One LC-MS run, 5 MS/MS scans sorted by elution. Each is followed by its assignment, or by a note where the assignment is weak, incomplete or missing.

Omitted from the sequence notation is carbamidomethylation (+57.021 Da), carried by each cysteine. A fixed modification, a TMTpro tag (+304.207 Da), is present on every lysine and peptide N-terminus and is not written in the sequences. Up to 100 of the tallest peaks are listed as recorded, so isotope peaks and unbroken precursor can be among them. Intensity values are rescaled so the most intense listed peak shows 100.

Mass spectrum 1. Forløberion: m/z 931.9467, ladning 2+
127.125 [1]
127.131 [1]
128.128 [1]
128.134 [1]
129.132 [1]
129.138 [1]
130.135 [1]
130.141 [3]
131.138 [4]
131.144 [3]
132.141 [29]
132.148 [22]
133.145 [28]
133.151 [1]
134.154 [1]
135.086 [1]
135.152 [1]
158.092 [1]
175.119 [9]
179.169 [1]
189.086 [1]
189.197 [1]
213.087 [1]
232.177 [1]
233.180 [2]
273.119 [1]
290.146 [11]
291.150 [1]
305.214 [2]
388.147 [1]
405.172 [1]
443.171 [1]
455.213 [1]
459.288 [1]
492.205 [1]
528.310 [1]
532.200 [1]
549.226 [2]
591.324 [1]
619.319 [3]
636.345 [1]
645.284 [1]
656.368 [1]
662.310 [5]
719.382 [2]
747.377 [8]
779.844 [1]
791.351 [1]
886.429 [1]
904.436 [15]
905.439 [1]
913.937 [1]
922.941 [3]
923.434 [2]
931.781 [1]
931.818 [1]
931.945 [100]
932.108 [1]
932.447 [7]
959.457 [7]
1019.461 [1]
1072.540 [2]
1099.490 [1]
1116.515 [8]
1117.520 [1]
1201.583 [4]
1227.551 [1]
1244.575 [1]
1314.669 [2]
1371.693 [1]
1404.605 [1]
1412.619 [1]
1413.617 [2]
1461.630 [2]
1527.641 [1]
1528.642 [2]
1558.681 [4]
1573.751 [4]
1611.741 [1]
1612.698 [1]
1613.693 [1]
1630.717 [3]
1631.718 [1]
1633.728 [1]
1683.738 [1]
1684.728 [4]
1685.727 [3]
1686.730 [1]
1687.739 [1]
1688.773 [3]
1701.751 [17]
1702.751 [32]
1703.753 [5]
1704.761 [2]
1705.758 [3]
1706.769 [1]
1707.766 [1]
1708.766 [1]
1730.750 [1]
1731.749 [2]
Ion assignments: 175.119 is y1, 290.146 is y2, 405.172 is y3, 492.205 is y4, 549.226 is y5, 662.310 is y6, 791.351 is y7, 904.436 is y8, 1019.461 is y9, 1116.515 is y10, 1244.575 is y11, 1404.605 is y12, 1461.630 is y13, 459.288 is b2, 619.319 is b3, 747.377 is b4, 959.457 is b6, 1072.540 is b7, 1201.583 is b8, 1314.669 is b9, 1371.693 is b10, 1573.751 is b12, 1688.773 is b13, 158.092 is y1-NH3, 273.119 is y2-NH3, 388.147 is y3-NH3, 532.200 is y5-NH3, 645.284 is y6-NH3, 886.429 is y8-H2O, 1099.490 is y10-NH3, 1227.551 is y11-NH3, 591.324 is a3, 719.382 is a4, 922.941 is precursor-H2O^2, 931.945 is precursor^2, 213.087 is internal PD, 443.171 is internal GCQP, 455.213 is internal PDLE, 305.214 is tag ion, 127.125 is reporter, 127.131 is reporter, 128.128 is reporter, 128.134 is reporter, 129.132 is reporter, 129.138 is reporter, 130.135 is reporter, 130.141 is reporter, 131.138 is reporter, 131.144 is reporter, 132.141 is reporter, 132.148 is reporter, 133.145 is reporter, 133.151 is reporter, 134.154 is reporter, 135.152 is reporter, 291.150 is y2+i, 905.439 is y8+i, 932.447 is precursor^2+i, 1117.520 is y10+i
Proposed peptide: PGCQPDLELGSDDR
Reliability: 99%
Molecular formula: C70[13C]7H124N20[15N]2O29S
Monoisotopic mass: 1861.8801 Da
Error: -0.7 ppm
Explained intensity: 75%
Protein: Ryanodine receptor 2 (Ryr2, E9Q401)
Protein's organism: Mus musculus

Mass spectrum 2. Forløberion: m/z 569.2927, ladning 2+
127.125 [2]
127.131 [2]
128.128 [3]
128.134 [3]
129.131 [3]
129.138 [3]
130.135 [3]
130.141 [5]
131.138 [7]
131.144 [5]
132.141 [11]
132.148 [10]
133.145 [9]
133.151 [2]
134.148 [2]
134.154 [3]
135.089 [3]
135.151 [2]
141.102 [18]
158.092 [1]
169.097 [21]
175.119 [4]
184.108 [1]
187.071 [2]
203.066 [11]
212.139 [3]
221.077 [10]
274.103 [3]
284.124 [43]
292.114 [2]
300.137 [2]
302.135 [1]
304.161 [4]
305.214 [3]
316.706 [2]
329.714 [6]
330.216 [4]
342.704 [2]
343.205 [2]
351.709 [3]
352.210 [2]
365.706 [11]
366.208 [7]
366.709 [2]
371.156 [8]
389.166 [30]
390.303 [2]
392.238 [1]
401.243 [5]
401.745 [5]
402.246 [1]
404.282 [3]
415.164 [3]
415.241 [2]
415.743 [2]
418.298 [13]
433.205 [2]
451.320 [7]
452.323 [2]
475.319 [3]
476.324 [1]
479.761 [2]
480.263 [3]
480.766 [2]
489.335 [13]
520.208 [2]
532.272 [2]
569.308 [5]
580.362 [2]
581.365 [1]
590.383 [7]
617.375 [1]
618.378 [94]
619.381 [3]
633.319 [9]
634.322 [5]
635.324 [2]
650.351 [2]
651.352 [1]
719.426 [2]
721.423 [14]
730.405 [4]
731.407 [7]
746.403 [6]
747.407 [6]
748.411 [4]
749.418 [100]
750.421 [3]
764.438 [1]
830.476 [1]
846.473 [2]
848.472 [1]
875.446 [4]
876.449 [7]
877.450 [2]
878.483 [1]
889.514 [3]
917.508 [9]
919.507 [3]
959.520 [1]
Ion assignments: 221.077 is y2, 292.114 is y3, 389.166 is y4, 520.208 is y5, 418.298 is b1, 489.335 is b2, 618.378 is b3, 749.418 is b4, 846.473 is b5, 917.508 is b6, 203.066 is y2-H2O, 274.103 is y3-H2O, 371.156 is y4-H2O, 731.407 is b4-H2O, 390.303 is a1, 590.383 is a3, 721.423 is a4, 889.514 is a6, 141.102 is internal PA-CO, 169.097 is internal PA, 187.071 is internal AD, 284.124 is internal PAD, 300.137 is internal MPA, 415.164 is internal MPAD, 305.214 is tag ion, 127.125 is reporter, 127.131 is reporter, 128.128 is reporter, 128.134 is reporter, 129.131 is reporter, 129.138 is reporter, 130.135 is reporter, 130.141 is reporter, 131.138 is reporter, 131.144 is reporter, 132.141 is reporter, 132.148 is reporter, 133.145 is reporter, 133.151 is reporter, 134.148 is reporter, 134.154 is reporter, 135.151 is reporter, 619.381 is b3+i, 750.421 is b4+i
Proposed peptide: LAEMPADS
Reliability: 99%
Molecular formula: C42[13C]7H81N9[15N]2O17S
Monoisotopic mass: 1136.5708 Da
Error: +0.0 ppm
Explained intensity: 74%
Protein: V-type proton ATPase catalytic subunit A (Atp6v1a, P50516)
Protein's organism: Mus musculus

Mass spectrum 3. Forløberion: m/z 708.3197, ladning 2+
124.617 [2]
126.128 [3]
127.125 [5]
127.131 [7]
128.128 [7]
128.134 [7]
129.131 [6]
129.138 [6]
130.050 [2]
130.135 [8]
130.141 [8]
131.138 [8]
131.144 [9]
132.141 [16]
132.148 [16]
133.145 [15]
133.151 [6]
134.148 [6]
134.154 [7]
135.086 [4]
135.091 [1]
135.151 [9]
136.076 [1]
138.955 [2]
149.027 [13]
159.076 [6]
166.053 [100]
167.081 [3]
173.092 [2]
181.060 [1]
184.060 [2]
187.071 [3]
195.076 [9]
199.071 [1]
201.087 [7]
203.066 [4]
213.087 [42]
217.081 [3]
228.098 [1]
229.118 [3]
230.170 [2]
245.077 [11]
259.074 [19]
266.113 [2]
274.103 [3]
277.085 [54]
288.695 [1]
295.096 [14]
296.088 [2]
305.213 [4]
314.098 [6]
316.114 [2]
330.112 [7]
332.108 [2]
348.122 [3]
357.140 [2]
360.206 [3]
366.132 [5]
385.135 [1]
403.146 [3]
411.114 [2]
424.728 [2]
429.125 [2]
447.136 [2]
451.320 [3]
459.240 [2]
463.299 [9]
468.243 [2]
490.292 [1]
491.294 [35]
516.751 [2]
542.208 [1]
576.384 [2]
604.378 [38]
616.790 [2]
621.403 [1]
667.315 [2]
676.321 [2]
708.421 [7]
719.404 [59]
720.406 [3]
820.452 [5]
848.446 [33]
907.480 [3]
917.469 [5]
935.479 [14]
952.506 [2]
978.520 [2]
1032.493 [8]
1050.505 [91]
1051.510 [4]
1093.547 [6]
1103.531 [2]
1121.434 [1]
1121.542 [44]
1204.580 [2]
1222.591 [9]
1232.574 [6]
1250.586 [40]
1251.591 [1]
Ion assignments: 166.053 is y1, 295.096 is y2, 366.132 is y3, 491.294 is b1, 604.378 is b2, 719.404 is b3, 848.446 is b4, 935.479 is b5, 1050.505 is b6, 1121.542 is b7, 1250.586 is b8, 277.085 is y2-H2O, 348.122 is y3-H2O, 917.469 is b5-H2O, 1032.493 is b6-H2O, 1103.531 is b7-H2O, 1232.574 is b8-H2O, 463.299 is a1, 576.384 is a2, 820.452 is a4, 907.480 is a5, 1093.547 is a7, 1222.591 is a8, 676.321 is precursor-CH4SO^2, 159.076 is internal DA-CO, 173.092 is internal AE-CO, 187.071 is internal DA, 199.071 is internal ES-H2O, 201.087 is internal AE, 203.066 is internal SD, 217.081 is internal ES, 229.118 is internal LD, 245.077 is internal DE, 274.103 is internal SDA, 314.098 is internal DES-H2O, 316.114 is internal DAE, 332.108 is internal DES, 403.146 is internal ESDA, 447.136 is internal DESD, 305.213 is tag ion, 126.128 is reporter, 127.125 is reporter, 127.131 is reporter, 128.128 is reporter, 128.134 is reporter, 129.131 is reporter, 129.138 is reporter, 130.135 is reporter, 130.141 is reporter, 131.138 is reporter, 131.144 is reporter, 132.141 is reporter, 132.148 is reporter, 133.145 is reporter, 133.151 is reporter, 134.148 is reporter, 134.154 is reporter, 135.151 is reporter, 720.406 is b3+i, 1051.510 is b6+i, 1251.591 is b8+i
Proposed peptide: WLDESDAEM(+15.99)
Reliability: 99%
Molecular formula: C54[13C]7H91N11[15N]2O23S
Monoisotopic mass: 1414.6247 Da
Error: +0.1 ppm
Explained intensity: 83%
Protein: Very-long-chain (3R)-3-hydroxyacyl-CoA dehydratase 3 (Hacd3, Q8K2C9)
Protein's organism: Mus musculus

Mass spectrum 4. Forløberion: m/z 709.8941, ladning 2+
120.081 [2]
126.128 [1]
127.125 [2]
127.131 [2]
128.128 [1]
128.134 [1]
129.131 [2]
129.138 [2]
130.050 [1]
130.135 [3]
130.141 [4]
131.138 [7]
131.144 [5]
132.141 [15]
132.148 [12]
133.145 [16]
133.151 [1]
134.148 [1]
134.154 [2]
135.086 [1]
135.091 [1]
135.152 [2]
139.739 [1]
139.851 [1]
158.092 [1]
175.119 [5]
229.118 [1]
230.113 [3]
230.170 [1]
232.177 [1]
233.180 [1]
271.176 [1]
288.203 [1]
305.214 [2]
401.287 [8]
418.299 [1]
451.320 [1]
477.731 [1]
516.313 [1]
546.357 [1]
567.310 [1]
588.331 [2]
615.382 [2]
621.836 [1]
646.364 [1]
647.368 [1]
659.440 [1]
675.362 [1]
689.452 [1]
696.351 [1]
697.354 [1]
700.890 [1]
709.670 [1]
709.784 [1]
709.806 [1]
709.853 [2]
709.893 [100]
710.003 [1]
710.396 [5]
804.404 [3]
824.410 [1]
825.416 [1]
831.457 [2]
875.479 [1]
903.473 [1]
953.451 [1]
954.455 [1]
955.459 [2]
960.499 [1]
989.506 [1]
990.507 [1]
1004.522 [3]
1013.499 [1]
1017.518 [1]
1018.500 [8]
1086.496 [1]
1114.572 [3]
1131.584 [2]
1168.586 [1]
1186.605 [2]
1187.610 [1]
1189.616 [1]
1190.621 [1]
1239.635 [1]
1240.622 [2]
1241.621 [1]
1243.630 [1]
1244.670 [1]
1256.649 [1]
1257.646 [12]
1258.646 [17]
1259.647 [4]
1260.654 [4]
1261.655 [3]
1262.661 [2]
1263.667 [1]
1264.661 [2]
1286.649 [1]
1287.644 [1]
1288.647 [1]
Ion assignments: 175.119 is y1, 288.203 is y2, 401.287 is y3, 516.313 is y4, 615.382 is y5, 831.457 is y7, 960.499 is y8, 1017.518 is y9, 588.331 is b3, 675.362 is b4, 804.404 is b5, 903.473 is b6, 1018.500 is b7, 1131.584 is b8, 1244.670 is b9, 158.092 is y1-NH3, 271.176 is y2-NH3, 647.368 is a4, 875.479 is a6, 990.507 is a7, 700.890 is precursor-H2O^2, 709.893 is precursor^2, 305.214 is tag ion, 126.128 is reporter, 127.125 is reporter, 127.131 is reporter, 128.128 is reporter, 128.134 is reporter, 129.131 is reporter, 129.138 is reporter, 130.135 is reporter, 130.141 is reporter, 131.138 is reporter, 131.144 is reporter, 132.141 is reporter, 132.148 is reporter, 133.145 is reporter, 133.151 is reporter, 134.148 is reporter, 134.154 is reporter, 135.152 is reporter, 710.396 is precursor^2+i
Proposed peptide: PGESEVDLLR
Reliability: 99%
Molecular formula: C55[13C]7H104N14[15N]2O21
Monoisotopic mass: 1417.7737 Da
Error: -0.1 ppm
Explained intensity: 71%
Protein: RNA polymerase II-associated protein 1 (Rpap1, Q80TE0)
Protein's organism: Mus musculus

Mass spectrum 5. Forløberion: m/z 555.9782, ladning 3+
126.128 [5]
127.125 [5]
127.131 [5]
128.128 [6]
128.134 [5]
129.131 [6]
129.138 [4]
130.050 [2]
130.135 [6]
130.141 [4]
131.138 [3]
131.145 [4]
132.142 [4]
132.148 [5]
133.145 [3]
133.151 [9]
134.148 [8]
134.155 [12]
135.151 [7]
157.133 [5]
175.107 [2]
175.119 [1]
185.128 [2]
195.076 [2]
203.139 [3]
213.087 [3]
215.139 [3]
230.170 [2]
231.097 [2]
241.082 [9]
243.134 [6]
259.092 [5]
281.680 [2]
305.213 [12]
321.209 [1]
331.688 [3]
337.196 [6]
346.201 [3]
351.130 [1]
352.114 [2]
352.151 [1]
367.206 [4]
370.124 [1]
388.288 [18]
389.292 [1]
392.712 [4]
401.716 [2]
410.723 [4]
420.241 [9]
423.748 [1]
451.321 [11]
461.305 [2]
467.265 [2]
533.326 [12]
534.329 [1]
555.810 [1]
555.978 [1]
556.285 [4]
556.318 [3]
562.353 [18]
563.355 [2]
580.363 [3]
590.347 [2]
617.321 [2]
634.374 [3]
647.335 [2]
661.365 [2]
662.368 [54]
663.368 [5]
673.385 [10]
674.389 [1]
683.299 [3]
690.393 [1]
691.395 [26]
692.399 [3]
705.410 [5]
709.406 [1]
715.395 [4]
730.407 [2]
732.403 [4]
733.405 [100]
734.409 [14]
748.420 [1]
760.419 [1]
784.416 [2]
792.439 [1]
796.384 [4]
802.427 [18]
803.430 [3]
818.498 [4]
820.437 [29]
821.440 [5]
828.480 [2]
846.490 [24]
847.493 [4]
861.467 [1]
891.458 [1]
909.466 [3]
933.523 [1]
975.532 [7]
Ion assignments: 451.321 is y1, 562.353 is y2, 281.680 is y2^2, 691.395 is y3, 346.201 is y3^2, 820.437 is y4, 410.723 is y4^2, 933.523 is y5, 467.265 is y5^2, 420.241 is b1, 533.326 is b2, 662.368 is b3, 733.405 is b4, 846.490 is b5, 975.532 is b6, 673.385 is y3-H2O, 337.196 is y3-H2O^2, 802.427 is y4-H2O, 401.716 is y4-H2O^2, 715.395 is b4-H2O, 828.480 is b5-H2O, 634.374 is a3, 705.410 is a4, 818.498 is a5, 555.978 is precursor^3, 157.133 is internal AL-CO, 185.128 is internal AL, 213.087 is internal EE(-18.01)-CO, 215.139 is internal LE-CO, 231.097 is internal EE-CO, 241.082 is internal EE(-18.01), 243.134 is internal LE, 259.092 is internal EE, 352.114 is internal EEE(-18.01)-H2O, 370.124 is internal EEE(-18.01), 305.213 is tag ion, 126.128 is reporter, 127.125 is reporter, 127.131 is reporter, 128.128 is reporter, 128.134 is reporter, 129.131 is reporter, 129.138 is reporter, 130.135 is reporter, 130.141 is reporter, 131.138 is reporter, 131.145 is reporter, 132.142 is reporter, 132.148 is reporter, 133.145 is reporter, 133.151 is reporter, 134.148 is reporter, 134.155 is reporter, 135.151 is reporter, 534.329 is b2+i, 563.355 is y2+i, 663.368 is b3+i, 674.389 is y3-H2O+i, 692.399 is y3+i, 734.409 is b4+i, 803.430 is y4-H2O+i, 821.440 is y4+i, 847.493 is b5+i
Proposed peptide: DLEALEEE(-18.01)K
Reliability: 55%
Runners-up: DLEALEE(-18.01)EK (prob. 35%)
Same sequence; the site is what is uncertain.
Protein: Brevican core protein (Bcan, Q61361)
Protein's organism: Mus musculus

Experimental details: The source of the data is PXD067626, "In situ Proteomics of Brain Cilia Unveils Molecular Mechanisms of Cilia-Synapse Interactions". The sample was prepared from Mus musculus. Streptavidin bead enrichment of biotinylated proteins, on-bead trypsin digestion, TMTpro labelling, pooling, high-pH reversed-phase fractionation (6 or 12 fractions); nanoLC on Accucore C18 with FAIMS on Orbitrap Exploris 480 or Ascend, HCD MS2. Recorded for this sample: extract: streptavidin-enriched biotinylated proteins; fraction: fraction 1. Enzymatic digestion was performed using trypsin. Fragmentation: HCD.